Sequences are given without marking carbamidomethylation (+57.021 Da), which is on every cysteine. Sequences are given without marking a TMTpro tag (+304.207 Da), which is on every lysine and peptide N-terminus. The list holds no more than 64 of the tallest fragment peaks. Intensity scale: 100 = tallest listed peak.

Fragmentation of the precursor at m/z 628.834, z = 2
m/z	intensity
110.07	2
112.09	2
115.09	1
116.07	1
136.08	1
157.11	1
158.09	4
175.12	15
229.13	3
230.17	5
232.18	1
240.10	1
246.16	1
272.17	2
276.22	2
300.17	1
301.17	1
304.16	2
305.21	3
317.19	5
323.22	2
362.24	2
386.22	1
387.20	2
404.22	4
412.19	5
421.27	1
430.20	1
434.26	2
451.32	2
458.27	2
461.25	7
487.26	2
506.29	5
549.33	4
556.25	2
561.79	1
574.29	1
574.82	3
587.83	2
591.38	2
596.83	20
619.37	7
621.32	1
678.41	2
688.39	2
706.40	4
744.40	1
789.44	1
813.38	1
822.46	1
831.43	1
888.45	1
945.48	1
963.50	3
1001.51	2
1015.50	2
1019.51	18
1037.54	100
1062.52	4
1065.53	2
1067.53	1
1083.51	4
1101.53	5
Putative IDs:
  GSGLSM(+15.99)SAAR: 99%
Mods: oxidation on M6; Formula: C44[13C]7H90N14[15N]2O18S; Calculated mass: 1255.6515 Da; Bonds covered: 8 of 9; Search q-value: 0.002; Protein: Nuclear receptor corepressor 2 (Ncor2, Q9WU42); Position in protein: 358-367; Species: Mus musculus
Annotated peaks: 175.12 -> y_1 +R | 246.16 -> y_2 +A | 317.19 -> y_3 +A | 404.22 -> y_4 +S | 362.24 -> b_1 +G | 506.29 -> b_3 +SG | 619.37 -> b_4 +L | 706.40 -> b_5 +S | 157.11 -> y_1-H2O | 158.09 -> y_1-NH3 | 229.13 -> y_2-NH3 | 300.17 -> y_3-NH3 | 386.22 -> y_4-H2O | 387.20 -> y_4-NH3 | 487.26 -> y_5-CH4SO | 574.29 -> y_6-CH4SO | 744.40 -> y_8-CH4SO | 831.43 -> y_9-CH4SO | 688.39 -> b_5-H2O | 789.44 -> b_6-CH4SO | 421.27 -> a_2 | 591.38 -> a_4 | 678.41 -> a_5 | 596.83 -> parent-CH4SO 2+ | 112.09 -> imm. R-NH3 | 305.21 -> intact tag

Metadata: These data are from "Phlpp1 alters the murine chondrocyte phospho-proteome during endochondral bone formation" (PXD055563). Organism of origin: Mus musculus. The sample: material: chondrocytes; extract: total protein (unenriched); fraction: 10. Digested with trypsin. Instrument for these spectra: Orbitrap Fusion Lumos.